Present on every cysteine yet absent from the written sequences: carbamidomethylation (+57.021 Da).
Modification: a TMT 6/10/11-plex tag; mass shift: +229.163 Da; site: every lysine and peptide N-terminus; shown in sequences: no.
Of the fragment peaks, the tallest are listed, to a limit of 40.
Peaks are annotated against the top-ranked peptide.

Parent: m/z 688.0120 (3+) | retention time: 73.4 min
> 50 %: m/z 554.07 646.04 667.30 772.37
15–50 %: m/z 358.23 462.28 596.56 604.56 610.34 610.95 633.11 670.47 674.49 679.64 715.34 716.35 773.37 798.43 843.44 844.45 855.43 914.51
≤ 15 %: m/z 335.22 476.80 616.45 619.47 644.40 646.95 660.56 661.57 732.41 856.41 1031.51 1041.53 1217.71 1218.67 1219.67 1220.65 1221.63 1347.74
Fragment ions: y7 at 715.34; y7++ at 358.23; y8 at 772.37; y9 at 843.44; y13++ at 604.56; y14++ at 633.11; b5 at 667.30; b6 at 798.43; b7 at 855.43; b8++ at 476.80; b10++ at 554.07; b11++ at 610.34; b12++ at 646.04; b13 at 1347.74; b13++ at 674.49; b9-H2O at 1031.51; y7 iso1 at 716.35; y8 iso1 at 773.37; y9 iso1 at 844.45; b7 iso1 at 856.41
Plausible peptides:
1) GPP[+15.9949]GP[+15.9949]MGPPGLAGPP[+15.9949]GESGR (0.15)
2) GP[+15.9949]P[+15.9949]GPMGPPGLAGPP[+15.9949]GESGR (0.10)
3) GPP[+15.9949]GPM[+15.9949]GPPGLAGPP[+15.9949]GESGR (0.10)
Positional isomers that this scan does not fully resolve.
Observed mass: 2061.014 Da

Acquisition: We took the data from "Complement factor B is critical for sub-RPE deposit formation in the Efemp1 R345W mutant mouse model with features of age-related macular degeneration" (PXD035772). The material is from Mus musculus. The protease here was trypsin. Mass spectrometer Orbitrap Fusion Lumos, fragmentation CID. MS2 resolution: low (0.5 m/z tolerance).